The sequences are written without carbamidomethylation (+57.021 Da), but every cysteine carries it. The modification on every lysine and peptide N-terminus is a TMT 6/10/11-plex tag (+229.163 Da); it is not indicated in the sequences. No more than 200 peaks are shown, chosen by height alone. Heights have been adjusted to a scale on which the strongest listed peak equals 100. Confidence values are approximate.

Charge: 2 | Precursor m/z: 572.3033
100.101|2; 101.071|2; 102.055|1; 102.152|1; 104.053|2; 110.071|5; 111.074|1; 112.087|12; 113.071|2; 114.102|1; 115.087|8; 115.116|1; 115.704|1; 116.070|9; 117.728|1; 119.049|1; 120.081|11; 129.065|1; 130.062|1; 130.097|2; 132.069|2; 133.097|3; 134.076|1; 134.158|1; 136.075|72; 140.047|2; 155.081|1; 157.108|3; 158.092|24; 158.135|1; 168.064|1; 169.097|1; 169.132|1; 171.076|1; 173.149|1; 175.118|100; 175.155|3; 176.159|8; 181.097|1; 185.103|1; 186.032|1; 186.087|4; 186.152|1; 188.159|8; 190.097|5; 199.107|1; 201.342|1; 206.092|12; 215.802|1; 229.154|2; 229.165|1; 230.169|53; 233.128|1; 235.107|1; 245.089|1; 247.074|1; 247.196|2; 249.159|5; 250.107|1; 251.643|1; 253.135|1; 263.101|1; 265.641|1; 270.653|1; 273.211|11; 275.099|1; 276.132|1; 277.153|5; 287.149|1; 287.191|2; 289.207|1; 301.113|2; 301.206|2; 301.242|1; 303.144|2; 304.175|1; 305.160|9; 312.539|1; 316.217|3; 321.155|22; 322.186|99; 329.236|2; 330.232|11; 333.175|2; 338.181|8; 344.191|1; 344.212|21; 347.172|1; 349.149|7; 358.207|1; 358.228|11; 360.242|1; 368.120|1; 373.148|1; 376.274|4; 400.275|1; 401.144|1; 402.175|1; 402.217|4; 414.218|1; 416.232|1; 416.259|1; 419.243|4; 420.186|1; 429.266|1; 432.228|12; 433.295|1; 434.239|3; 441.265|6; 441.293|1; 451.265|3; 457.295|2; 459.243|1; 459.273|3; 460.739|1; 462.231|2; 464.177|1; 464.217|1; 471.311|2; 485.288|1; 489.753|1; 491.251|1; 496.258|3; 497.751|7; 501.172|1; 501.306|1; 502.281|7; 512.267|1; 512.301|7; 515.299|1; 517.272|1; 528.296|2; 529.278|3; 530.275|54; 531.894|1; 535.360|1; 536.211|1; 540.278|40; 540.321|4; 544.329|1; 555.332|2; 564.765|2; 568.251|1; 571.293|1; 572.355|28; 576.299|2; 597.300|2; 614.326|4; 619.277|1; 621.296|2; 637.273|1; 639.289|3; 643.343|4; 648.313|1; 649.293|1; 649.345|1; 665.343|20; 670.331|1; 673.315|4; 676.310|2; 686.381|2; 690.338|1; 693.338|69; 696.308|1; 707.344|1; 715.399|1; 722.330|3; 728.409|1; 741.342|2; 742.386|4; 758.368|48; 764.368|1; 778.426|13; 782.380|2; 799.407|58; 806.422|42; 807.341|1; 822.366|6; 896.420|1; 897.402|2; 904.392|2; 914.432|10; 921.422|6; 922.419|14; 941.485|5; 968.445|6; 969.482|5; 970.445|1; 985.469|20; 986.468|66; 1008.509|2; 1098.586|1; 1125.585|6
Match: DGQYLYR [very high, 99%]
Modified residues: only the fixed ones
Elemental formula: C49[13C]4H79N12[15N]O15
Theoretical neutral mass: 1142.5923 Da
Mass error: -0.2 ppm
Matched intensity: 47%
Protein match: Ubiquinol-cytochrome c chaperone domain-containing protein (NEMVEDRAFT_v1g127657, A7SQK1)
Residues: 48-54
Taxon: Nematostella vectensis
Observed mass: 1142.592 Da
Order taken from the database: none
Ions assigned: y1 175.118; y2 338.181; y3 451.265; y4 614.326; y5 742.386; y6 799.407; b2 402.217; b3 530.275; b4 693.338; b5 806.422; b6 969.482; y1-H2O 157.108; y1-NH3 158.092; y2-NH3 321.155; y3-NH3 434.239; y4-NH3 597.300; y6-NH3 782.380; b3-H2O 512.267; b4-NH3 676.310; a3 502.281; a4 665.343; a5 778.426; a6 941.485; internal GQ 186.087; internal YL-CO 249.159; internal YL 277.153; internal GQY 349.149; internal GQYL 462.231; imm. Q 101.071; imm. R-NH3 112.087; imm. Y 136.075; intact tag 230.169

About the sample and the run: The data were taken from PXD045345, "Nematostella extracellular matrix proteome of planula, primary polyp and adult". The biological source of the sample is Nematostella vectensis. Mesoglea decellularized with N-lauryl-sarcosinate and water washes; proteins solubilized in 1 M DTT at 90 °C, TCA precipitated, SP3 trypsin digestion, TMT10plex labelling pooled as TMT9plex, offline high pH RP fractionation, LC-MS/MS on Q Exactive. The sample: material: decellularized mesoglea (extracellular matrix). Protein cleavage by trypsin. Analysis was carried out on Q Exactive.